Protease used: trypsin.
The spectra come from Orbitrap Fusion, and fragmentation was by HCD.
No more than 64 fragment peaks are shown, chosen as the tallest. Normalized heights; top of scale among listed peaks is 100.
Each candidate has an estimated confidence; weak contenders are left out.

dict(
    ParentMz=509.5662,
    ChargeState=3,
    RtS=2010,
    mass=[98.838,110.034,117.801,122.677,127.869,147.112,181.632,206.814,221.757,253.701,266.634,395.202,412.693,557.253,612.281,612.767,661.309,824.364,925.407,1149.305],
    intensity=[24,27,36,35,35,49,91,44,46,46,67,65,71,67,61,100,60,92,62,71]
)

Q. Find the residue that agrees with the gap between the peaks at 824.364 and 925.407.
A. That is a gap of 101.043, so it matches threonine (T) (residue mass 101.048).

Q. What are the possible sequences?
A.
* DGIQSTTYEHGYR | secure

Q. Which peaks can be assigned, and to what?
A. 612.767: y10-NH3++; 824.364: y6+; 412.693: y6++; 557.253: y9++; 266.634: y4++; 395.202: y3+; 925.407: y7+; 612.281: y10-H2O++; 661.309: y5+

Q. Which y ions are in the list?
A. y3, y4, y5, y6, y7 and y9.

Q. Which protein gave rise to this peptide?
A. Transmembrane 9 superfamily member 6 (TMN6, Q9C720), residues 143 to 155; number of other genes with the same peptide: 1.

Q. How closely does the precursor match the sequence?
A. We calculate m/z 509.5672, so the error is -1.9 ppm.

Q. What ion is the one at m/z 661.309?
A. Peak m/z 661.309 -> y5+: the last 5 residues (EHGYR), charge 1+.